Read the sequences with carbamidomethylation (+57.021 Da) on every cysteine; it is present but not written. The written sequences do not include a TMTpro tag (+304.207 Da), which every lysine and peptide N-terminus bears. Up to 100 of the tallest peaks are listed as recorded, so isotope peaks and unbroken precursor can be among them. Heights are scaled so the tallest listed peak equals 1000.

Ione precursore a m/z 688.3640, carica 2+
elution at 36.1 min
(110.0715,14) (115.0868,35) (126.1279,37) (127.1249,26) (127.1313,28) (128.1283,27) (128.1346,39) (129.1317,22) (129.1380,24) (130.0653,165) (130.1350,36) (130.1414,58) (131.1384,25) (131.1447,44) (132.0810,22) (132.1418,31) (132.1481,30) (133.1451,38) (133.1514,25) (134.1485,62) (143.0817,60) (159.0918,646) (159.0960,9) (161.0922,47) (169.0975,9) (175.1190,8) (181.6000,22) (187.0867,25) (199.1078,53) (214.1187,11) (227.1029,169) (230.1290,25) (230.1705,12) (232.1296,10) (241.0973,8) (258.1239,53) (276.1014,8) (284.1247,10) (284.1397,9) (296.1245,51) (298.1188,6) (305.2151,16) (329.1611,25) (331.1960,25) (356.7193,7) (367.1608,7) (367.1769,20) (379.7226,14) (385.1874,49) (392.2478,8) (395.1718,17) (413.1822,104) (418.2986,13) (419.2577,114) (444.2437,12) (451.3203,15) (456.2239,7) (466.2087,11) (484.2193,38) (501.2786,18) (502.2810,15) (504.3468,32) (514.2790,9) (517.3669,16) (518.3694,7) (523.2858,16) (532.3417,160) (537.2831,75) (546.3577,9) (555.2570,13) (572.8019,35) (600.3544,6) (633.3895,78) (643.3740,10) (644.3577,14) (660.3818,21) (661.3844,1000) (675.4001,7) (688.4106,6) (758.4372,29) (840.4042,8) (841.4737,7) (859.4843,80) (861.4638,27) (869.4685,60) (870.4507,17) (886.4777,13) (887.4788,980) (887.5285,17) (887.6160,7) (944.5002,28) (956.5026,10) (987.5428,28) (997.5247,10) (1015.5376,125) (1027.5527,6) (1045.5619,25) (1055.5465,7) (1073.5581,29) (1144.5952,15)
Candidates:
  NLEPEWAAAA: 99%
Modifications: only the fixed ones
Molecular formula: C56[13C]7H95N13[15N]2O19
Mass error: +2.2 ppm
Explained intensity: 80%
Bond coverage: 8 of 9
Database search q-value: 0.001
Cleavage: one end was not made by the enzyme
Stretches of unproven order: none
What each peak is: 126.1279 -> tag reporter, 127.1249 -> tag reporter, 127.1313 -> tag reporter, 128.1283 -> tag reporter, 128.1346 -> tag reporter, 129.1317 -> tag reporter, 129.1380 -> tag reporter, 130.1350 -> tag reporter, 130.1414 -> tag reporter, 131.1384 -> tag reporter, 131.1447 -> tag reporter, 132.1418 -> tag reporter, 132.1481 -> tag reporter, 133.1451 -> tag reporter, 133.1514 -> tag reporter, 134.1485 -> tag reporter, 143.0817 -> y2-H2O, 159.0918 -> Imm-W, 161.0922 -> y2, 199.1078 -> internal EP-CO, 214.1187 -> y3-H2O, 227.1029 -> internal EP, 230.1290 -> internal WA-CO, 232.1296 -> y3, 258.1239 -> internal WA, 305.2151 -> cleaved tag, 329.1611 -> internal WAA, 395.1718 -> internal PEW-H2O, 413.1822 -> internal PEW, 419.2577 -> b1, 484.2193 -> internal PEWA, 504.3468 -> a2, 532.3417 -> b2, 555.2570 -> internal PEWAA, 633.3895 -> a3, 643.3740 -> b3-H2O, 644.3577 -> b3-NH3, 661.3844 -> b3, 758.4372 -> b4, 859.4843 -> a5, 869.4685 -> b5-H2O, 870.4507 -> b5-NH3, 887.4788 -> b5, 1045.5619 -> a6, 1055.5465 -> b6-H2O, 1073.5581 -> b6, 1144.5952 -> b7

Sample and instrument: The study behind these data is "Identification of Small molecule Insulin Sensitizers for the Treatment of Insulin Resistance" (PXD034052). The sample was prepared from Mus musculus. Digestion was done with trypsin. The mass spectrometer used was Orbitrap Eclipse, with HCD as the fragmentation method.